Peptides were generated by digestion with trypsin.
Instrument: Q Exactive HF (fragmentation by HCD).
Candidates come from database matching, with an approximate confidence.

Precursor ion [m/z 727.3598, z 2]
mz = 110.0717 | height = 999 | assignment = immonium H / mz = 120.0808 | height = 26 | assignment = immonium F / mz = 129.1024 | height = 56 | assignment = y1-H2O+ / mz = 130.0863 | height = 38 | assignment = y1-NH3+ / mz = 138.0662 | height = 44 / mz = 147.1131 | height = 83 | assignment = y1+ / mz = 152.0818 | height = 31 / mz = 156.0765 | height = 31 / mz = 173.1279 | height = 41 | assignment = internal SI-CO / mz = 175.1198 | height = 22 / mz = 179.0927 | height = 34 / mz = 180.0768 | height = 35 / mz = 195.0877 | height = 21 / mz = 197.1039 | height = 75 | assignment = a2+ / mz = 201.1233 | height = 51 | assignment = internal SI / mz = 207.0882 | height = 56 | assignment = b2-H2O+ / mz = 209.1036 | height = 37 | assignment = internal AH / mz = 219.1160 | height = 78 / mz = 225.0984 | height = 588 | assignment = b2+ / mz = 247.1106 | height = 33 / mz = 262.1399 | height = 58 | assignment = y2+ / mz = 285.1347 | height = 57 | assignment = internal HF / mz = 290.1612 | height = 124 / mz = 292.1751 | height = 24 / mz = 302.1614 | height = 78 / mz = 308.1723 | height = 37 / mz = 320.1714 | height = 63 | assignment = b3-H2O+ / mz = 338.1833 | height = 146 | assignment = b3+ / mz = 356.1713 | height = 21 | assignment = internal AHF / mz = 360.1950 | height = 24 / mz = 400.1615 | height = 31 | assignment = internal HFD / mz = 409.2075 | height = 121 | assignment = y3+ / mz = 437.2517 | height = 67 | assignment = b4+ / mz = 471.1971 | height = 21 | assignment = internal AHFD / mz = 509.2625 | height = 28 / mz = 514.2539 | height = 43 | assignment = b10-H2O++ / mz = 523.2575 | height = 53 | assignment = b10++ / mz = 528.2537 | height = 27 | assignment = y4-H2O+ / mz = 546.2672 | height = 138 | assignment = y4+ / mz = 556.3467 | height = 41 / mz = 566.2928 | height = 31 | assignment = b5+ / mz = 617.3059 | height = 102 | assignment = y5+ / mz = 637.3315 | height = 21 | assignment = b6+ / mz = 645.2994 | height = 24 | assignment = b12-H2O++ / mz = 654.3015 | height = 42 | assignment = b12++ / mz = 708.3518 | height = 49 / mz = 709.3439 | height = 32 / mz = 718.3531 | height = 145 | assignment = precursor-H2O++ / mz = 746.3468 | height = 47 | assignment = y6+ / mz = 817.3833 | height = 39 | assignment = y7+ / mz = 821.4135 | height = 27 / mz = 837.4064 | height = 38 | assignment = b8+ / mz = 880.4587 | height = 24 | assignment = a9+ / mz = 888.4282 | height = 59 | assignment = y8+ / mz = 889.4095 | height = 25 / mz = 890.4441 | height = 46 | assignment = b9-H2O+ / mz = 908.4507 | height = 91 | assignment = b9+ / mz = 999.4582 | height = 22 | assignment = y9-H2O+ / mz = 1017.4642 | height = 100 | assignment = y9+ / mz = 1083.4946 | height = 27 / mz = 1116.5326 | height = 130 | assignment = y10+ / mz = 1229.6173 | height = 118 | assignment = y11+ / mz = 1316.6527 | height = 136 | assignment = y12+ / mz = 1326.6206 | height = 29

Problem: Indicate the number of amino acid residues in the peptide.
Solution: It has 13 residues.

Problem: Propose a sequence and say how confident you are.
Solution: HSIVEAAEAHFDK (99%)

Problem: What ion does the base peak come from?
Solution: Identity of m/z 110.0717: immonium H - the immonium ion of histidine.

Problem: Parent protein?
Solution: Cardiac phospholamban (CELE_ZK809.8, A5Z2S9, Caenorhabditis elegans), residues 16 to 28.

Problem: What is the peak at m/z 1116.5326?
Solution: For m/z 1116.5326, the assignment is y10+: the last 10 residues (VEAAEAHFDK), charge 1+.

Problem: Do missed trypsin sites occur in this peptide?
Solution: The peptide contains none.